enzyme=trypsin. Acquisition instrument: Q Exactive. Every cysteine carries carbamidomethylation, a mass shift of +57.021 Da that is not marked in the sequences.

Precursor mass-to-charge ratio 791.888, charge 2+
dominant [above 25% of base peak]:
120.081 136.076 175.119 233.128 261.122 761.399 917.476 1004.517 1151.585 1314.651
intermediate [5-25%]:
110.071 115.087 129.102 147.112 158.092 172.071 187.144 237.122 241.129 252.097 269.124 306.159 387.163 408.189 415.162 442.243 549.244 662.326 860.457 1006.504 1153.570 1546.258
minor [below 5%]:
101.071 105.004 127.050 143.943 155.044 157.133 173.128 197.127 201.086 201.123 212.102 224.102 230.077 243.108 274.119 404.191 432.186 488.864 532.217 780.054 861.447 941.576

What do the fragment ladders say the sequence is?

The precursor has m/z 791.888 and charge 2+, which gives a neutral mass of 1581.761 Da.

From a start of water plus a proton (19.018), the y ions read from the C-terminal end:
y1 175.119: +156.101 = R
y2 306.159: +131.040 = M
y4 549.244: +243.085 = possibly D + Q, or E + N, or G + W (order not shown)
y5 662.326: +113.082 = L/I
y6 761.399: +99.073 = V
y7 860.457: +99.058 = V
y8 917.476: +57.019 = G
y9 1004.517: +87.041 = S
y10 1151.585: +147.068 = F
y11 1314.651: +163.066 = Y
From the last y ion to the intact peptide (MH+): 268.12 = possibly H + M (order not shown)

b ladder, read from the N-terminal end, beginning with a proton (1.007):
b2 172.071: +171.064 = possibly G + N (order not shown)
b3 269.124: +97.053 = P
b4 432.186: +163.062 = Y

From these steps alone: [171.064]PYFSGVVL[243.085]MR. L is written for L/I.

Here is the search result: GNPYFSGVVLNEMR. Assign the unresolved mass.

The gap of 171.064 is GN, calculated 171.064.
The gap of 243.085 is NE, calculated 243.086.
Its calculated mass is 1581.761 Da, and the precursor gives 1581.761.

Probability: 99%
Identified fragments: 1004.517: y9, 233.128: PY-CO internal, 1151.585: y10, 136.076: immonium Y, 261.122: PY internal, 761.399: y6, 175.119: y1, 120.081: immonium F, 917.476: y8, 1314.651: y11, 306.159: y2, 662.326: y5, 252.097: b3-NH3, 172.071: b2, 269.124: b3, 860.457: y7, 549.244: y4, 408.189: PYF internal, 415.162: b4-NH3, 158.092: y1-NH3, 241.129: a3, 532.217: y4-NH3, 155.044: b2-NH3, 404.191: a4, 432.186: b4, 212.102: NP internal